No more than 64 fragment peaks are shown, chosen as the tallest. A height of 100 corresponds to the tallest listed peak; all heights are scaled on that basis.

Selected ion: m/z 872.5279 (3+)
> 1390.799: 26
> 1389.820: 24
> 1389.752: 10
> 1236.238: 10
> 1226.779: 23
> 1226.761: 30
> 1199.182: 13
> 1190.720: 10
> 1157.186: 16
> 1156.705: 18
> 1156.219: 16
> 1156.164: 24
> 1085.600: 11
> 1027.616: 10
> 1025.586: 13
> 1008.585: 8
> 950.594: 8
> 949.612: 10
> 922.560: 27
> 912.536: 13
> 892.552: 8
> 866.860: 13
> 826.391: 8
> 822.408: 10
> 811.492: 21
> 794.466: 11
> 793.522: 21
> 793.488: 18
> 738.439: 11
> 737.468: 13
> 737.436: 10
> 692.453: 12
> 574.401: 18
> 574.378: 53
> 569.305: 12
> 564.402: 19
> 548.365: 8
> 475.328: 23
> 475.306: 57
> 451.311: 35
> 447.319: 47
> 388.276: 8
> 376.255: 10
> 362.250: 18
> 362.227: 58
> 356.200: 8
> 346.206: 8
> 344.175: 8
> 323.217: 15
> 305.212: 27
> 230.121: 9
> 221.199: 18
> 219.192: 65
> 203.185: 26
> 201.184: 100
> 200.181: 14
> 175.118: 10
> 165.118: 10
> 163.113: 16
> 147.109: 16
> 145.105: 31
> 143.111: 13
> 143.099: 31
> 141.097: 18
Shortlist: {"(itraq8)-GIVYGK(itraq8)PTNQGVTQLK(itraq8)": 0.99}
Modifications: an iTRAQ 8-plex tag on the N-terminus, an iTRAQ 8-plex tag on K6 and an iTRAQ 8-plex tag on K16; Calculated monoisotopic mass: 2614.5574 Da; Error: +1.7 ppm; Share of listed intensity explained: 28%; Bond coverage: 9 of 15; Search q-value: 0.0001; Measured neutral mass: 2614.562 Da
Matched peaks: y1 (451.311), y2 (564.402), y3 (692.453), y4 (793.522), y6 (949.612), y6^2 (475.306), y10 (1389.820), b3 (574.378), b4 (737.436), b5 (794.466), b6 (1226.779), a2 (447.319), p-NH3^3 (866.860), intact tag (305.212)

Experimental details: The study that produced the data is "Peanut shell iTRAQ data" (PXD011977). The origin of the sample is Arachis hypogaea. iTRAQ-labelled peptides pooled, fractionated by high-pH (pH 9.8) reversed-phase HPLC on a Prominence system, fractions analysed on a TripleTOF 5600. Experimental condition: run type: fraction series; material: shell; extract: high-pH reversed-phase peptide fraction; itraq channels: mixed treatment conditions. Digestion enzyme: trypsin. The instrument in this experiment was TripleTOF 5600.